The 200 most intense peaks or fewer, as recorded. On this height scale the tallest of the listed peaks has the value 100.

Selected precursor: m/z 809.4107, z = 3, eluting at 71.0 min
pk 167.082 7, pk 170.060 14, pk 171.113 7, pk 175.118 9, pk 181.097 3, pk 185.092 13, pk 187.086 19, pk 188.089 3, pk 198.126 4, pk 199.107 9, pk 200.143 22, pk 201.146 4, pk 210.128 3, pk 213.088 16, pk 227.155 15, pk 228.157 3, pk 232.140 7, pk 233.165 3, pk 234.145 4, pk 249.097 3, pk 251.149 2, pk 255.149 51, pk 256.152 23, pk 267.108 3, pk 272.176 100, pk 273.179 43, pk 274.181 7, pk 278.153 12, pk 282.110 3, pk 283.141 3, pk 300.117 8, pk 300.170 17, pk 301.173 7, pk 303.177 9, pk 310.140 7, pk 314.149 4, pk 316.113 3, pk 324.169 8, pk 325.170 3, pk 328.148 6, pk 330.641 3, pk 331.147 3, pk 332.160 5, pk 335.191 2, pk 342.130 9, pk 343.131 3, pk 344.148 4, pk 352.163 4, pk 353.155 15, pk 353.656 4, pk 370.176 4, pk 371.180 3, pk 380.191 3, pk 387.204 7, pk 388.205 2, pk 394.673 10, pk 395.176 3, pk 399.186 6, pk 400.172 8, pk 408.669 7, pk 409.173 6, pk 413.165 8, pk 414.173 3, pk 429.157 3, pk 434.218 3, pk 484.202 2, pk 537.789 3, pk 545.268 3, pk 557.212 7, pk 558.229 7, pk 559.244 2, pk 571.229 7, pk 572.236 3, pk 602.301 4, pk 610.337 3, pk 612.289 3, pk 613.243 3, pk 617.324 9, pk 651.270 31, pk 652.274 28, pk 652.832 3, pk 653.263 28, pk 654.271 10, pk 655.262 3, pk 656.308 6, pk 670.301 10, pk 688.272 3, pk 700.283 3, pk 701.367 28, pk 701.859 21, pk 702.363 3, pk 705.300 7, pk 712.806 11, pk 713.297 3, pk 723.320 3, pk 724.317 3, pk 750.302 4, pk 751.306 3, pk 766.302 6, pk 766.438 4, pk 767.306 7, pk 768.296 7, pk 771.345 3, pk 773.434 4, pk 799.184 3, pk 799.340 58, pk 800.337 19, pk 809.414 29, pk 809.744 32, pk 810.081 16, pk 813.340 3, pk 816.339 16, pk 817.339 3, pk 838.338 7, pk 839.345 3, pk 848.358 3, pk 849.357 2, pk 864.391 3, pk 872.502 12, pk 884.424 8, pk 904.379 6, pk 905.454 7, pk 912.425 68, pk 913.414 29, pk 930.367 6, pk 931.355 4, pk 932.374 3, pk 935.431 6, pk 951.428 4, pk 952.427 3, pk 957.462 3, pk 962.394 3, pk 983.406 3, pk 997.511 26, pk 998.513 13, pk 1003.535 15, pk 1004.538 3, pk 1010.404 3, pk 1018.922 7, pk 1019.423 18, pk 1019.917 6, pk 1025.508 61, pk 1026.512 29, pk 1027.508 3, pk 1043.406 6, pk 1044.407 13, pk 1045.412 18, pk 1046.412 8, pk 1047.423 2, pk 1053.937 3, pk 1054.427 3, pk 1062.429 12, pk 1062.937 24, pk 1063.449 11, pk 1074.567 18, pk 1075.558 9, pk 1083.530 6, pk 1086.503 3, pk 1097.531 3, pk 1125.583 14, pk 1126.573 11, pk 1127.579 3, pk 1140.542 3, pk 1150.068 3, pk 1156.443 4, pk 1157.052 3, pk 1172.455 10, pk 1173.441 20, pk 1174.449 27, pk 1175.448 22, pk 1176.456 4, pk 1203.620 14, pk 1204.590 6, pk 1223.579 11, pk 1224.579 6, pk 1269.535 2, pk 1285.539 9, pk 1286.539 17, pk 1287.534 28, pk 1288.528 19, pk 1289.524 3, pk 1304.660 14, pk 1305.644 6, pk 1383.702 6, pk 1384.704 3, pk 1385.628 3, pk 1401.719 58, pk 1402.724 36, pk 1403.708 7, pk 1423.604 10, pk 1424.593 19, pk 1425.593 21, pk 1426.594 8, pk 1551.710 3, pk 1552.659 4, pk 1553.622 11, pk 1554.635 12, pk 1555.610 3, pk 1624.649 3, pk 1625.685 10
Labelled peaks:
ion	m/z
y(2)	234.145
y(3)	335.191
y(6)	617.324
y(7)	773.434
y(8)	872.502
y(9)	1003.535
y(10)	1074.567
y(10)++	537.789
y(11)	1203.620
y(11)++	602.301
y(12)	1304.660
y(12)++	652.832
y(13)	1401.719
y(13)++	701.367
b(2)	300.117
b(3)	429.157
b(4)	557.212
b(5)	670.301
b(6)	799.340
b(6)++	400.172
b(7)	912.425
b(8)	1025.508
b(15)++	905.454
b(20)++	1140.542
y(13)-H2O	1383.702
b(5)-NH3	653.263
a(6)	771.345
a(7)	884.424
a(8)	997.511
prec+++	809.414
int PGQ	283.141
int PTE-H2O	310.140
int PTE	328.148
int PTEA	399.186
b(5)-NH3 13C	654.271
b(6) 13C	800.337
prec+++ 13C	809.744
prec+++ 13C2	810.081
a(8) 13C	998.513
y(9) 13C	1004.538
b(8) 13C	1026.512
b(8) 13C2	1027.508
y(13)-H2O 13C	1384.704
y(13) 13C	1402.724
Sequence: C[Pyro-carbamidomethyl]REQLELIPTEAMVRPGQTSK
Chance of being right: 70%
Observed mass: 2425.210 Da

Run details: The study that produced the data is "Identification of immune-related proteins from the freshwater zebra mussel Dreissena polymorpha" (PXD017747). Origin (species): Dreissena polymorpha. Digested with trypsin. Spectra were acquired on Q Exactive HF.